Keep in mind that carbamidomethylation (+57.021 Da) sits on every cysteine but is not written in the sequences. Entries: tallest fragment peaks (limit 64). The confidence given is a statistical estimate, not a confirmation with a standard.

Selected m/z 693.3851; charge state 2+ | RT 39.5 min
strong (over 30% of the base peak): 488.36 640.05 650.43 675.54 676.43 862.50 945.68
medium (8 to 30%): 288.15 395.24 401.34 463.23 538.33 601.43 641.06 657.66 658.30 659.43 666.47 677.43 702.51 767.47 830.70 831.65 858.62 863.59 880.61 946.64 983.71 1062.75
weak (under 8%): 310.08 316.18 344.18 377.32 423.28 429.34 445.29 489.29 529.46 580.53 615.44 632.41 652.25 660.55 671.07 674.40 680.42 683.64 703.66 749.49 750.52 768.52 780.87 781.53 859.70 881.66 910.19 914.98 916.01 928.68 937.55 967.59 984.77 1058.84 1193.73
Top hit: EPTIDQTISILR
Assignment confidence: 99%
Not ruled out: none in contention
Calculated monoisotopic mass: 1384.7562 Da | Precursor mass error: -0.4 ppm | Share of listed intensity explained: 33% | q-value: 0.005 | Source protein: IstB-like ATP binding family protein (TS59_0675, A0AAE2JTN0) | Protein positions: 194-205 | Stretches of unproven order: E1-P2, L11-R12
Peak assignments:
y2	288.15
y3	401.34
y4	488.36
y5	601.43
y6	702.51
y7	830.70
y8	945.68
y9	1058.84
y10++	580.53
y8-NH3	928.68
b3-H2O	310.08
b4-H2O	423.28
b5-H2O	538.33
b6-H2O	666.47
b7-H2O	767.47
b8-H2O	880.61
b9-H2O	967.59
b11-H2O	1193.73
y4 iso1	489.29
y6 iso1	703.66
y7 iso1	831.65
b8-H2O iso1	881.66
y8 iso1	946.64

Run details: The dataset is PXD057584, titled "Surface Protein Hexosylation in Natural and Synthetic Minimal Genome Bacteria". Organisms in this study: Mycoplasmoides genitalium G37 and Mycoplasma mycoides subsp. capri str. GM12. The sample: strain: JCVI-Syn3A; material: membrane-enriched cell fraction; genotype: synthetic minimal genome; medium: SP4 medium with 3 mg/mL maltose; time: stationary phase; extract: trypsin/Lys-C digest, C18 cleanup. The peptides come from proteins digested with trypsin. Source instrument: LTQ Orbitrap Velos Pro. Fragments were measured at unit resolution, so match them within 0.5 m/z.